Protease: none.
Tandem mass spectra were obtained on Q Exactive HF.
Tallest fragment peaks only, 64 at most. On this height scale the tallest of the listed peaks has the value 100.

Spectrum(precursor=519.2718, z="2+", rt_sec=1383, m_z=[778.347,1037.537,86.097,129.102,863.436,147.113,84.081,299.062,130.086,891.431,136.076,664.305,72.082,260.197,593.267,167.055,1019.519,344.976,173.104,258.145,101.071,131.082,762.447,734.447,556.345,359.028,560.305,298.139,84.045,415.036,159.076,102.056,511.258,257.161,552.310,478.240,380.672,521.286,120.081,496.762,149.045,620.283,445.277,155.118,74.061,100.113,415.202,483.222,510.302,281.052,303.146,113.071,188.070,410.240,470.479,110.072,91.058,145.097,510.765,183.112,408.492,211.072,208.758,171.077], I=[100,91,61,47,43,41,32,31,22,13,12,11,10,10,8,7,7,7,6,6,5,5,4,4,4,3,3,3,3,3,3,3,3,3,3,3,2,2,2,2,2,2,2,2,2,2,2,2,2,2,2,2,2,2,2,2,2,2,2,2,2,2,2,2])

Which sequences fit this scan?
GTYRDANIK (prob. 0.99)

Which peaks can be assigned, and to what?
imm(T) (74.061), imm(K-17) (84.081), imm(L/I) (86.097), y1-18 (129.102), y1-17 (130.086), a2 (131.082), imm(Y) (136.076), y1 (147.113), b2 (159.076), y2 (260.197), b7-18^2 (380.672), y4 (445.277), b4 (478.240), y5 (560.305), b5 (593.267), b6 (664.305), b7 (778.347), a8 (863.436), b8 (891.431), p (1037.537)

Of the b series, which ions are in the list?
b2, b4, b5, b6, b7 and b8.